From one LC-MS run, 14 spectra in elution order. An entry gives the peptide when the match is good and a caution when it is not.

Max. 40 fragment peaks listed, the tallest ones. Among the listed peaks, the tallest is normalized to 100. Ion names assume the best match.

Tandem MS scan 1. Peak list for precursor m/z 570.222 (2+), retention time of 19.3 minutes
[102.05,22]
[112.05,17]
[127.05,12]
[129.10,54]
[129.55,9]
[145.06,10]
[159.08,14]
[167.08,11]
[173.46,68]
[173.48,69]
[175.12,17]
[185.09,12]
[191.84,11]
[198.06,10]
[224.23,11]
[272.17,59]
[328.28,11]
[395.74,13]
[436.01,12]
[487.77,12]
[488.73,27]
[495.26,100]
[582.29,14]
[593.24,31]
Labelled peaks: y1 (175.12); y2 (272.17); y5 (593.24); b2 (145.06); y5-H3PO4 (495.26); b2-H2O (127.05); E immonium (102.05)
Peptide call: GSETGDPGS[Phospho]PR 90%
Molecular formula: C41H67N14O22P
Calculated mass: 1138.4292 Da
From protein: Arf-GAP with GTPase, ANK repeat and PH domain-containing protein 2 (AGAP2, Q99490)

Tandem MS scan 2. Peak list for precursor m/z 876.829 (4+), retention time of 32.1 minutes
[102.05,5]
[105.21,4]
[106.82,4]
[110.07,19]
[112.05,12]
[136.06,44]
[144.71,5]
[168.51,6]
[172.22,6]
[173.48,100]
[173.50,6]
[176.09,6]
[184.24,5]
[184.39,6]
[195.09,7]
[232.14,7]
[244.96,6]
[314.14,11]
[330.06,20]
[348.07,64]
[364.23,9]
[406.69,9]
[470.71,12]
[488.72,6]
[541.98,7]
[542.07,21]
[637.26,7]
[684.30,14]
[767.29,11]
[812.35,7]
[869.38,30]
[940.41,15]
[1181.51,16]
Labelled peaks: y2 (232.14); y5²⁺ (314.14); y6 (684.30); y8 (812.35); y8²⁺ (406.69); y9 (869.38); y10 (940.41); y10²⁺ (470.71); b3 (364.23); E immonium (102.05); H immonium (110.07)
Peptide call: LIHGEDS[Phospho]DSEGEEEGRGSS[Phospho]GC[Carbamidomethyl]SEAGGAGHEEGR 10% or LIHGEDS[Phospho]DSEGEEEGRGS[Phospho]SGC[Carbamidomethyl]SEAGGAGHEEGR 10% or LIHGEDS[Phospho]DSEGEEEGRGSSGC[Carbamidomethyl]S[Phospho]EAGGAGHEEGR 5% or LIHGEDSDS[Phospho]EGEEEGRGSS[Phospho]GC[Carbamidomethyl]SEAGGAGHEEGR 5%
Same sequence; the site is what is uncertain.

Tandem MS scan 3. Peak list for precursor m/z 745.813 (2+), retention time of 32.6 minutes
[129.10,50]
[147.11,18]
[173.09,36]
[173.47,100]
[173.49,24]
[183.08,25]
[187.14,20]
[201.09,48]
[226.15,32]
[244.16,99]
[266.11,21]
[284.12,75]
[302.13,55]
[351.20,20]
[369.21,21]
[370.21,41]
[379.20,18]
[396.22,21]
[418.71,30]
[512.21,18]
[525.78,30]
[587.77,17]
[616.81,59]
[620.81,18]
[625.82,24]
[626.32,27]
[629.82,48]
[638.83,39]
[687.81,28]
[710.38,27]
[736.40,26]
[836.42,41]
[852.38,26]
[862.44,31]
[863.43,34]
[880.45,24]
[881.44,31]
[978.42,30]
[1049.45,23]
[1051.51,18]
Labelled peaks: y1 (147.11); y2 (244.16); y4 (512.21); y7 (852.38); b2 (201.09); b3 (302.13); y1-H2O (129.10); y2-H2O (226.15); y9-H3PO4 (978.42); b2-H2O (183.08); b3-H2O (284.12); a2 (173.09)
Peptide call: EATLGS[Phospho]PKDTS[Phospho]PK 90% or EATLGS[Phospho]PKDT[Phospho]SPK 10%
Same sequence; the site is what is uncertain.
Molecular formula: C56H97N15O28P2
Calculated mass: 1489.6103 Da
From protein: Ankyrin-2 (ANK2, Q01484)

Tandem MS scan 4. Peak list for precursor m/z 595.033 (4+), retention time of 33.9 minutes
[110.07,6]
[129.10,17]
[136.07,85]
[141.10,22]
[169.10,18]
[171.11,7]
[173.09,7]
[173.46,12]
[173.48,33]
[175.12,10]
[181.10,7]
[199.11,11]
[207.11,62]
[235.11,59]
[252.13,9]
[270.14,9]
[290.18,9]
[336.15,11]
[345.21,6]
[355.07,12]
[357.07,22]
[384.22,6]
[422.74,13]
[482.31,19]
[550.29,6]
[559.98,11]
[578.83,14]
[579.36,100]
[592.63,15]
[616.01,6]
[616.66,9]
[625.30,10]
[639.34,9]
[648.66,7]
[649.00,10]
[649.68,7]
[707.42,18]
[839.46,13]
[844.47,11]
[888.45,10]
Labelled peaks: y1 (175.12); y4 (482.31); y5 (579.36); y5²⁺ (290.18); y6 (707.42); y7 (844.47); y7²⁺ (422.74); y10²⁺ (578.83); y16³⁺ (625.30); b2 (235.11); b3 (336.15); y16-H3PO4²⁺ (888.45); a2 (207.11); int(PA-CO) (141.10); int(PA) (169.10); int(TP-CO) (171.11); int(AT) (173.09); int(TP-H2O) (181.10); int(TP) (199.11); int(ATP-H2O) (252.13); int(ATP) (270.14); H immonium (110.07); Y immonium (136.07)
Peptide call: YATPAPS[Phospho]AKSS[Phospho]PSKHQPPPIR 40% or YATPAPSAKS[Phospho]S[Phospho]PSKHQPPPIR 30% or YATPAPS[Phospho]AKS[Phospho]SPSKHQPPPIR 15%
Same sequence; the site is what is uncertain.
From protein: Dihydropyrimidinase-related protein 1 (CRMP1, Q14194)

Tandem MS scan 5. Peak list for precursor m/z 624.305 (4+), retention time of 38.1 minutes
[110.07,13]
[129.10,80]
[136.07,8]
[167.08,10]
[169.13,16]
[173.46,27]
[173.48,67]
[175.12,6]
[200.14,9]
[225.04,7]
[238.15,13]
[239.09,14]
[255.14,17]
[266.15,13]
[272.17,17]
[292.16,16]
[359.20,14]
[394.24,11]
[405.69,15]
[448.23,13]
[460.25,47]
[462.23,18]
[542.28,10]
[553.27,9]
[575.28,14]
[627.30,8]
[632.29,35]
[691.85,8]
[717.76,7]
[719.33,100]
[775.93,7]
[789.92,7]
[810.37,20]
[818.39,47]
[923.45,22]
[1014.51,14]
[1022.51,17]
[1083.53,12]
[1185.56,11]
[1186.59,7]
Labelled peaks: y1 (175.12); y2 (272.17); y3 (359.20); y4 (460.25); y5 (575.28); y6 (632.29); y7 (719.33); y8 (818.39); y10 (1014.51); b2 (200.14); b5 (553.27); b8 (810.37); b8²⁺ (405.69); b9 (923.45); b9²⁺ (462.23); b10 (1022.51); y2-NH3 (255.14); y11-H3PO4²⁺ (542.28); b13-H3PO4²⁺ (691.85); b15-H3PO4²⁺ (789.92); int(YK) (292.16); H immonium (110.07); Y immonium (136.07)
Peptide call: AKTDHGAEIVYKS[Phospho]PVVSGDTSPR 99%
Molecular formula: C104H169N30O39P
Calculated mass: 2493.1901 Da
From protein: Microtubule-associated protein tau (MAPT, P10636)

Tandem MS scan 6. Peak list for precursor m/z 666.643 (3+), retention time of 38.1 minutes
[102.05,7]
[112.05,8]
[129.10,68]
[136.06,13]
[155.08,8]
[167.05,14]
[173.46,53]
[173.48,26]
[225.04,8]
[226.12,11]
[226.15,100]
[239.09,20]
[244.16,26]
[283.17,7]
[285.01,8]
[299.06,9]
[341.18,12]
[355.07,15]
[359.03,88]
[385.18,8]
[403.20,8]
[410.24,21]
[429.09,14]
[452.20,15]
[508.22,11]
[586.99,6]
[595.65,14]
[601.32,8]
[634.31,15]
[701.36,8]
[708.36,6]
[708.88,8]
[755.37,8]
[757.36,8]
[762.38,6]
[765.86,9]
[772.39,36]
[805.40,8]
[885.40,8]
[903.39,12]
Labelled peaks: y2 (244.16); y4 (508.22); b7 (701.36); b8 (772.39); y1-H2O (129.10); y2-H2O (226.15); y4-H3PO4 (410.24); y8-H3PO4 (903.39); y8-H3PO4²⁺ (452.20); y14-H3PO4²⁺ (765.86); b8-NH3 (755.37)
Peptide call: SGPKPFSAPKPQTS[Phospho]PS[Phospho]PK 80% or SGPKPFSAPKPQT[Phospho]SPS[Phospho]PK 10%
Same sequence; the site is what is uncertain.
From protein: Adenylyl cyclase-associated protein 1 (CAP1, Q01518)

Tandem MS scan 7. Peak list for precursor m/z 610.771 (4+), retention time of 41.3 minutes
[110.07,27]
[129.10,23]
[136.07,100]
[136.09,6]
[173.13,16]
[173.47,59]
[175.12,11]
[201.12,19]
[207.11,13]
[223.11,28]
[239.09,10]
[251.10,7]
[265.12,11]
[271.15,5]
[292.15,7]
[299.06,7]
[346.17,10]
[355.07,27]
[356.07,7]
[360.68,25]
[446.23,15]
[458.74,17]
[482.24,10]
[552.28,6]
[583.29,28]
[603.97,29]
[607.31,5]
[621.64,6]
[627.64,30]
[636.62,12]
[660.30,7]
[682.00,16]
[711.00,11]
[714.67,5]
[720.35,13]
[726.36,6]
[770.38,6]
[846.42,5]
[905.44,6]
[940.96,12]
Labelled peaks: y1 (175.12); y4 (446.23); y5 (583.29); y5²⁺ (292.15); y6 (720.35); y6²⁺ (360.68); y8²⁺ (458.74); b2 (201.12); b3-H2O (346.17); a2 (173.13); int(SY-CO) (223.11); int(SY) (251.10); int(GGR) (271.15); H immonium (110.07); Y immonium (136.07)
Peptide call: LSYAGGRPPS[Phospho]YAGS[Phospho]PVHHAAER 40% or LSYAGGRPPSY[Phospho]AGS[Phospho]PVHHAAER 30% or LSYAGGRPPS[Phospho]Y[Phospho]AGSPVHHAAER 5%
Same sequence; the site is what is uncertain.

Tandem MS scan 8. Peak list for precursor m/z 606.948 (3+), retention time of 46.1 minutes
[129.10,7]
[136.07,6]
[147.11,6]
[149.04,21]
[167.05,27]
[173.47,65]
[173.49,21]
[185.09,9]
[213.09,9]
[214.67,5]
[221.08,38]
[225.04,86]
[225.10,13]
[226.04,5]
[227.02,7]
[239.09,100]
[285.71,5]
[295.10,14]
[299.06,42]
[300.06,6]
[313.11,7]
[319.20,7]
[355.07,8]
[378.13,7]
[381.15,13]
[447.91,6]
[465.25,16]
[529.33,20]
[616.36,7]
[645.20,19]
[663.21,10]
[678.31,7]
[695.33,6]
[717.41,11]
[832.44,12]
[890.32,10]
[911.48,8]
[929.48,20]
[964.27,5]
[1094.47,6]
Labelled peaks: y1 (147.11); y3 (319.20); y5 (529.33); y6 (616.36); y7 (717.41); y8 (832.44); y9 (929.48); y9²⁺ (465.25); b2 (225.10); b6 (663.21); b8 (890.32); y1-H2O (129.10); y9-H2O (911.48); b4-H3PO4 (381.15); b6-H2O (645.20); b7-H3PO4 (678.31)
Peptide call: SHSS[Phospho]PSLNPDTSPITAK 75% or SHS[Phospho]SPSLNPDTSPITAK 20%
Same sequence; the site is what is uncertain.
From protein: PH and SEC7 domain-containing protein 3 (PSD3, Q9NYI0)

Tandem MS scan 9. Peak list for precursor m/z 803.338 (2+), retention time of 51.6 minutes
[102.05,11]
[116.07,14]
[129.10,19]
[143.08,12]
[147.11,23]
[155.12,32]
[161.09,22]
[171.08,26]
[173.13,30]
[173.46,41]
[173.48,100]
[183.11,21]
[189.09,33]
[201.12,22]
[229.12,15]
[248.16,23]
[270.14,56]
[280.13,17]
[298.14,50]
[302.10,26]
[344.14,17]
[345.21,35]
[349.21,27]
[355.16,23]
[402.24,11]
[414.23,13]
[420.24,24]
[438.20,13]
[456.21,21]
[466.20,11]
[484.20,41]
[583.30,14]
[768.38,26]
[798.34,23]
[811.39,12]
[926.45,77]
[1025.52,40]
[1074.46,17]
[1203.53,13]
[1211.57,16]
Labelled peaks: y1 (147.11); y2 (248.16); y3 (345.21); y7 (798.34); b2 (189.09); y1-H2O (129.10); y4-H3PO4 (414.23); b2-H2O (171.08); b3-H2O (270.14); a2 (161.09); int(VED) (344.14); E immonium (102.05)
Peptide call: STVEDFEANTS[Phospho]PTK 95%
Molecular formula: C64H101N16O30P
Calculated mass: 1604.6607 Da
From protein: Protein FAM171B (FAM171B, Q6P995)

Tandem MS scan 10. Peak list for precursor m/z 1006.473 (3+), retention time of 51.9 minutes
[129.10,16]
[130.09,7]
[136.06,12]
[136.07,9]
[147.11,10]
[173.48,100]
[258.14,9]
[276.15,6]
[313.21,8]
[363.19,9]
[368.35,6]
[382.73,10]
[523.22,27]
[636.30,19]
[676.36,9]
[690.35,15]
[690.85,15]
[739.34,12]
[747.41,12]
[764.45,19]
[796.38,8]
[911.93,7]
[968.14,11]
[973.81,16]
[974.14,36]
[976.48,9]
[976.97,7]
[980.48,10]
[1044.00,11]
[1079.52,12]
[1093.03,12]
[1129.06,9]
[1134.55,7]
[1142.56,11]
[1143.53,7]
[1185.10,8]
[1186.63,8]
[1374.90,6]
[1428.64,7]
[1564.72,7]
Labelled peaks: y1 (147.11); y2 (276.15); y3 (363.19); y4 (523.22); y5 (636.30); b2 (313.21); b13²⁺ (739.34); y1-H2O (129.10); y1-NH3 (130.09); y2-H2O (258.14); y9-H2O (1079.52); b7-H3PO4 (764.45); b7-H3PO4²⁺ (382.73); b13-H3PO4²⁺ (690.35); b20-H3PO4²⁺ (1093.03); b21-H3PO4²⁺ (1142.56); prec-H3PO4³⁺ (973.81); Y immonium (136.07); b13-H3PO4²⁺ 13C (690.85); prec-H3PO4³⁺ 13C (974.14)
Peptide call: RRPVSVS[Phospho]PSSSQEISENQYAVIC[Carbamidomethyl]SEK 75% or RRPVS[Phospho]VSPSSSQEISENQYAVIC[Carbamidomethyl]SEK 10%
Same sequence; the site is what is uncertain.
From protein: Syntaxin-binding protein 5 (STXBP5, Q5T5C0)

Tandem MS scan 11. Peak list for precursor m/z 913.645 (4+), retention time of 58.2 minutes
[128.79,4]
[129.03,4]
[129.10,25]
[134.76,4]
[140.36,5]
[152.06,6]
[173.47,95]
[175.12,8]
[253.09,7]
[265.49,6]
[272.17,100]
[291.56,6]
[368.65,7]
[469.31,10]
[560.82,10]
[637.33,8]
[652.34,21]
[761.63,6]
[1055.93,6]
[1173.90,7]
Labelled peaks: y1 (175.12); y2 (272.17); y5 (637.33); b4 (469.31); b10²⁺ (560.82); int(PVSRPD) (652.34)
Peptide call: KVQIPVSRPDPEPVS[Phospho]DNEEDS[Phospho]YDEEIHDPR 20% or KVQIPVSRPDPEPVS[Phospho]DNEEDSY[Phospho]DEEIHDPR 10% or KVQIPVSRPDPEPVSDNEEDS[Phospho]Y[Phospho]DEEIHDPR 10% or KVQIPVS[Phospho]RPDPEPVS[Phospho]DNEEDSYDEEIHDPR 5%
Same sequence; the site is what is uncertain.

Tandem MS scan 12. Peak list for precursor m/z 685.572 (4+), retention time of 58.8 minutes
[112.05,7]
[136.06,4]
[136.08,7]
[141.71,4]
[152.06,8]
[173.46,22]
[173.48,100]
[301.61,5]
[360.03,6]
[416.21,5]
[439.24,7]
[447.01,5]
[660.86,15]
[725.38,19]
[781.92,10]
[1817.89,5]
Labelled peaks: y7²⁺ (439.24); y12²⁺ (660.86); y13²⁺ (725.38); y14²⁺ (781.92)
Peptide call: RNS[Phospho]VGS[Phospho]LDSTIEGSVISSPRPHQR 15% or RNS[Phospho]VGSLDS[Phospho]TIEGSVISSPRPHQR 15% or RNSVGS[Phospho]LDS[Phospho]TIEGSVISSPRPHQR 10% or RNS[Phospho]VGSLDST[Phospho]IEGSVISSPRPHQR 5%
Same sequence; the site is what is uncertain.

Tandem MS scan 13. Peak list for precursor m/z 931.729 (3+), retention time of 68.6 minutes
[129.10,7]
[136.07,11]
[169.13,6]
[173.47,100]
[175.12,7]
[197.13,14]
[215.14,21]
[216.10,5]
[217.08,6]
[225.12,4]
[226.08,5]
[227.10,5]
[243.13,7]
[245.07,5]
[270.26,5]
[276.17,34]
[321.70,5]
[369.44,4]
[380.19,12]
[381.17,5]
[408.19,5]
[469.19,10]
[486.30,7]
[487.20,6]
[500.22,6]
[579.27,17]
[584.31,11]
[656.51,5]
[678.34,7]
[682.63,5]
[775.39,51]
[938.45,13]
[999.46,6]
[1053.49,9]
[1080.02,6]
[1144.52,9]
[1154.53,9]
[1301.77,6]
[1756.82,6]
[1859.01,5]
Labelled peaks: y1 (175.12); y2 (276.17); y5 (579.27); y6 (678.34); y7 (775.39); y8 (938.45); y9 (1053.49); y10 (1154.53); b2 (243.13); b4 (487.20); b2-H2O (225.12); b4-H2O (469.19); a2 (215.14); int(PV-CO) (169.13); int(PV) (197.13); int(SQ) (216.10); int(ES) (217.08); int(PE) (227.10); int(ED) (245.07); Y immonium (136.07)
Peptide call: EIEDLSQSQS[Phospho]PESETDYPVSTDTR 55% or EIEDLS[Phospho]QSQSPESETDYPVSTDTR 10% or EIEDLSQSQSPES[Phospho]ETDYPVSTDTR 10% or EIEDLSQS[Phospho]QSPESETDYPVSTDTR 10%
Same sequence; the site is what is uncertain.
From protein: Neurobeachin (NBEA, Q8NFP9)

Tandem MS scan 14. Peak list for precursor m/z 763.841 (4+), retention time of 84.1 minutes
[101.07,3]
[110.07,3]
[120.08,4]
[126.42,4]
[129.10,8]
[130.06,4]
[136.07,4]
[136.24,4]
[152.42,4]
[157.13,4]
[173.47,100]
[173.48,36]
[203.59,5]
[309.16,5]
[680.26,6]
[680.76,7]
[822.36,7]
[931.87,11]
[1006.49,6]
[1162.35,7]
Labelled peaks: y7 (822.36); y9 (1006.49); b17²⁺ (931.87); y1-H2O (129.10); b13-H2O²⁺ (680.26); b13-NH3²⁺ (680.76); Q immonium (101.07); H immonium (110.07)
Peptide call: KSEPSS[Phospho]PDHGSSTIEQDLAALDAEMTQK 25% or KS[Phospho]EPSSPDHGSSTIEQDLAALDAEMTQK 10% or KSEPS[Phospho]SPDHGSSTIEQDLAALDAEMTQK 5% or KSEPSSPDHGSS[Phospho]TIEQDLAALDAEMTQK 5%
Same sequence; the site is what is uncertain.

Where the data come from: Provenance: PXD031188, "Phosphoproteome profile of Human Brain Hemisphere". Species: Homo sapiens. Proteins were cut into peptides with trypsin. Fragmentation by HCD; spectra measured on Orbitrap Fusion.